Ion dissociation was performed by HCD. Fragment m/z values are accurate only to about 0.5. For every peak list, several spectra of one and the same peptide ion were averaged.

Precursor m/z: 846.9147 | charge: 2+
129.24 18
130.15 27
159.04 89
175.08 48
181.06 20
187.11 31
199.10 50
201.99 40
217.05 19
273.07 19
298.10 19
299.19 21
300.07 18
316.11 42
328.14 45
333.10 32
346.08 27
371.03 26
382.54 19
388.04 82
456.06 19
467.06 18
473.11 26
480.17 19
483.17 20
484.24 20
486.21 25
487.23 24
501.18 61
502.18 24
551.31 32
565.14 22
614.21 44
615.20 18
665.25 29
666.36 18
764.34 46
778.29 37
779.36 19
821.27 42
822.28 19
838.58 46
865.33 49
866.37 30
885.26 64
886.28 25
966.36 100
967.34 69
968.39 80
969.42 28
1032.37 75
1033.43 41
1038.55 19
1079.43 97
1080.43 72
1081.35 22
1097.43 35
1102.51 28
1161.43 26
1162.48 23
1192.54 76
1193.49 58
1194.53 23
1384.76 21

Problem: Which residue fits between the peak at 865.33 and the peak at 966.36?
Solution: The two peaks differ by 101.03; this matches threonine (T), residue mass 101.05.

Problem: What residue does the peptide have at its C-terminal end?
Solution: That is arginine (R).

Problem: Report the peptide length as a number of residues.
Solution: Residue count: 17.

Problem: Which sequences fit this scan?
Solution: SNADIIITSGGVSMGDR
Posterior probability: 99%

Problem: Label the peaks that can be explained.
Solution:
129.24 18 ?
130.15 27 ?
159.04 89 ?
175.08 48 y1
181.06 20 ?
187.11 31 ?
199.10 50 ?
201.99 40 b2
217.05 19 ?
273.07 19 b3
298.10 19 ?
299.19 21 ?
300.07 18 ?
316.11 42 ?
328.14 45 ?
333.10 32 ?
346.08 27 ?
371.03 26 b4-17
382.54 19 ?
388.04 82 b4
456.06 19 ?
467.06 18 ?
473.11 26 a5
480.17 19 ?
483.17 20 b5-18
484.24 20 ?
486.21 25 ?
487.23 24 ?
501.18 61 b5
502.18 24 b5 isotope
551.31 32 ?
565.14 22 y5
614.21 44 b6
615.20 18 b6 isotope
665.25 29 ?
666.36 18 ?
764.34 46 ?
778.29 37 y8
779.36 19 y8 isotope
821.27 42 ?
822.28 19 ?
838.58 46 ?
865.33 49 y9
866.37 30 y9 isotope
885.26 64 ?
886.28 25 ?
966.36 100 y10
967.34 69 y10 isotope
968.39 80 ?
969.42 28 ?
1032.37 75 ?
1033.43 41 ?
1038.55 19 ?
1079.43 97 y11
1080.43 72 y11 isotope
1081.35 22 ?
1097.43 35 ?
1102.51 28 ?
1161.43 26 ?
1162.48 23 ?
1192.54 76 y12
1193.49 58 y12 isotope
1194.53 23 ?
1384.76 21 ?

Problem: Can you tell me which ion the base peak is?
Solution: The annotation at m/z 966.36 is y10, which stands for the last 10 residues (TSGGVSMGDR), charge 1+.

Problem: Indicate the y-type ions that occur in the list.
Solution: y1, y5, y8, y9, y10, y11 and y12.

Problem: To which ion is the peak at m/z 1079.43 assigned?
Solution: m/z 1079.43 is y11: the last 11 residues (ITSGGVSMGDR), charge 1+.